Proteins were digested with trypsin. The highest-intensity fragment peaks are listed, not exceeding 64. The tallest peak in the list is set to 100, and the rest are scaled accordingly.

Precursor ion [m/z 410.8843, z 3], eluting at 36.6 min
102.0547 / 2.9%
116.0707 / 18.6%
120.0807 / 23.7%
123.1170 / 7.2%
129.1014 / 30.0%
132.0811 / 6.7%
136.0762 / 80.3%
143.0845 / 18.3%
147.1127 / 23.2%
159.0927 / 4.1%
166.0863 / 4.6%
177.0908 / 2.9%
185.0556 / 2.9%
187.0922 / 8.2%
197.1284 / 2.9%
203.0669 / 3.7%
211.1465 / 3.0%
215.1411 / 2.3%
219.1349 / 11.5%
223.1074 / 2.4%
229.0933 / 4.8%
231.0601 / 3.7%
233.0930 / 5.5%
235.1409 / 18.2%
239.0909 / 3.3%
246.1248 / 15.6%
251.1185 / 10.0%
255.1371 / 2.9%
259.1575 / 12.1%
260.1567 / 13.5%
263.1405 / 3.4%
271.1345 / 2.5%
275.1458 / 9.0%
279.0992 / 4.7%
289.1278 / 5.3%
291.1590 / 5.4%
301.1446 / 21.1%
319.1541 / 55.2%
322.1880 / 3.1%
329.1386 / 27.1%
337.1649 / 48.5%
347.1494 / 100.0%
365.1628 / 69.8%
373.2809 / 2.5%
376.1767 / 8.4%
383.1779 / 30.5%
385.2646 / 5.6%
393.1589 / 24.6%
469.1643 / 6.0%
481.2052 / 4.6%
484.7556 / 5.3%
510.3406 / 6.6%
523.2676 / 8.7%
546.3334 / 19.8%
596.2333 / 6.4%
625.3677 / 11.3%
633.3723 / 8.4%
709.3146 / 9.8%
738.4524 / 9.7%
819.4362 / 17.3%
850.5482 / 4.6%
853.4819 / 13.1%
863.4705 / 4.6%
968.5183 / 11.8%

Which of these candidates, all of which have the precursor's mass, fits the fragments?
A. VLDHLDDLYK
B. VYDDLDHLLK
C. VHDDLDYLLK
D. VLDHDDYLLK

B fits best. Matching the b and y ions to the spectrum gives 1 for A, 9 for B, 2 for C and 2 for D.

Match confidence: 0.99
Assigned peaks:
136.08: imm(Y)
129.10: y1-H2O
147.11: y1
235.14: a2
853.48: y7
968.52: y8
625.37: y5
738.45: y6
510.34: y4
484.76: y8++
481.21: internal DLDH
263.14: b2
373.28: y3